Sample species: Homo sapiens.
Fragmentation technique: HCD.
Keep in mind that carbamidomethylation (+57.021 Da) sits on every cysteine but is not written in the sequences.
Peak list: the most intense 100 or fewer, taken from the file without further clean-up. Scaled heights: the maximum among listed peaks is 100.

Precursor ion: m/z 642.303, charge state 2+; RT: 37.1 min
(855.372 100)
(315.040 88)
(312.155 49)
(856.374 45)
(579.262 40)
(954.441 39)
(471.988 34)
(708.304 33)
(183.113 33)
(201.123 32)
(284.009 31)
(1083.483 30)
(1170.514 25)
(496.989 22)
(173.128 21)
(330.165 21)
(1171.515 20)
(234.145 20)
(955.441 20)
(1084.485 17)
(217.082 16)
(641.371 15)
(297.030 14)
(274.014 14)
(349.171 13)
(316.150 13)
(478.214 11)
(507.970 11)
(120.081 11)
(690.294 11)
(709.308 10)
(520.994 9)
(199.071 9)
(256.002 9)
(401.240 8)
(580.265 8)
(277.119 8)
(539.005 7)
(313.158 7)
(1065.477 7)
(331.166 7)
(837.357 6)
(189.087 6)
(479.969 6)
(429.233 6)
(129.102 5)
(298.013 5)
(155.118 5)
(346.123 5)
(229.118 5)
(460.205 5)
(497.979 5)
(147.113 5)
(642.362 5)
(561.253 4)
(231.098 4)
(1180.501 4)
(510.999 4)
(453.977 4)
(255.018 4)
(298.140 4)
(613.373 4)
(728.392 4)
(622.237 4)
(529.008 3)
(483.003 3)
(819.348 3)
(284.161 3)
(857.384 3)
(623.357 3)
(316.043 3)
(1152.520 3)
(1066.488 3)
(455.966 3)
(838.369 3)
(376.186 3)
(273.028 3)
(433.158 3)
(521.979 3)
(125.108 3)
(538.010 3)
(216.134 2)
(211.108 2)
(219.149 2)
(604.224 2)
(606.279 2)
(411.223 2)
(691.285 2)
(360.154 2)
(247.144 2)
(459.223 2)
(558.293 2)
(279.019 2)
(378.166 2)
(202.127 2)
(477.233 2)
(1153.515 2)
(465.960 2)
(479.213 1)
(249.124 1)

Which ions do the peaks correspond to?
120.081	imm. F
129.102	y1-H2O
147.113	y1
173.128	a2
183.113	b2-H2O
189.087	int SE-CO
199.071	int SE-H2O
201.123	b2
202.127	b2 iso1
211.108	int EV-H2O
216.134	y2-H2O
217.082	int SE
219.149	int VF-CO
229.118	int EV
231.098	int ET
234.145	y2
247.144	int VF
249.124	int FE-CO
277.119	int FE
298.140	int SEV-H2O
312.155	b3-H2O
313.158	b3-H2O iso1
316.150	int SEV
330.165	b3
331.166	b3 iso1
346.123	int TED
349.171	y3
360.154	int FET-H2O
376.186	int EVF
378.166	int FET
401.240	a4
411.223	b4-H2O
429.233	b4
433.158	int TEDS
460.205	y4-H2O
477.233	int VFET
478.214	y4
479.213	y4 iso1
558.293	b5-H2O
561.253	y5-H2O
579.262	y5
580.265	y5 iso1
690.294	y6-H2O
708.304	y6
709.308	y6 iso1
837.357	y7-H2O
855.372	y7
856.374	y7 iso1
857.384	y7 iso2
954.441	y8
955.441	y8 iso1
1065.477	y9-H2O
1066.488	y9-H2O iso1
1083.483	y9
1084.485	y9 iso1
1170.514	y10
1171.515	y10 iso1

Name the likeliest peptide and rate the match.
LSEVFETEDSK - high

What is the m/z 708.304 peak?
Ion y6 is the peak at m/z 708.304: the last 6 residues (ETEDSK), charge 1+.

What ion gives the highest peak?
m/z 855.372 represents y7, namely the last 7 residues (FETEDSK), charge 1+.

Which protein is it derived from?
Cell division cycle-associated protein 3 (CDCA3, Q99618), residues 93 to 103.